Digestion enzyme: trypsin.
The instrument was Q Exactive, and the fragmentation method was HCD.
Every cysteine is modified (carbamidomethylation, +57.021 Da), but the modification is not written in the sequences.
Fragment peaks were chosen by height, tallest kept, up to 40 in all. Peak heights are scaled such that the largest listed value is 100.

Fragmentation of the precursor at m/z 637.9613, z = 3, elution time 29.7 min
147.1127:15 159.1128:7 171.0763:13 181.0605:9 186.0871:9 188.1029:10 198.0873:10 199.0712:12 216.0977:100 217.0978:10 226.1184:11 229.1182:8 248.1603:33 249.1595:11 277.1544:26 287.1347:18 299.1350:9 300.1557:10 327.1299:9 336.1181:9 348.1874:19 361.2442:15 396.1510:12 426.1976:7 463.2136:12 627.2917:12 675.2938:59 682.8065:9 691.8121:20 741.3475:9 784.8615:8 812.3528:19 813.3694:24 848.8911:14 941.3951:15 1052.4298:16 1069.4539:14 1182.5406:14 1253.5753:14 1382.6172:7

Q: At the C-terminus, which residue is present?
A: It is lysine (K).

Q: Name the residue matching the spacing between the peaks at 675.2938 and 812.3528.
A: It works out to 137.0590, which fits histidine (H) (residue mass 137.0589).

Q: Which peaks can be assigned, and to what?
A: [(147.1127, "y1"), (186.0871, "internal NA"), (188.1029, "a2"), (198.0873, "b2-H2O"), (199.0712, "b2-NH3"), (216.0977, "b2"), (229.1182, "internal VE"), (287.1347, "b3"), (300.1557, "internal VEA"), (327.1299, "b4-NH3"), (348.1874, "y3"), (463.2136, "y4"), (627.2917, "y11++"), (675.2938, "y6"), (682.8065, "y12-H2O++"), (691.8121, "y12++"), (741.3475, "y13++"), (784.8615, "y14++"), (812.3528, "y7"), (813.3694, "y15++"), (848.8911, "y16++"), (941.3951, "y8"), (1052.4298, "y9-NH3"), (1069.4539, "y9"), (1182.5406, "y10"), (1253.5753, "y11"), (1382.6172, "y12")]

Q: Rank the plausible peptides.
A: {"TNAGSVEAIQEHPDDSNK": "99%"}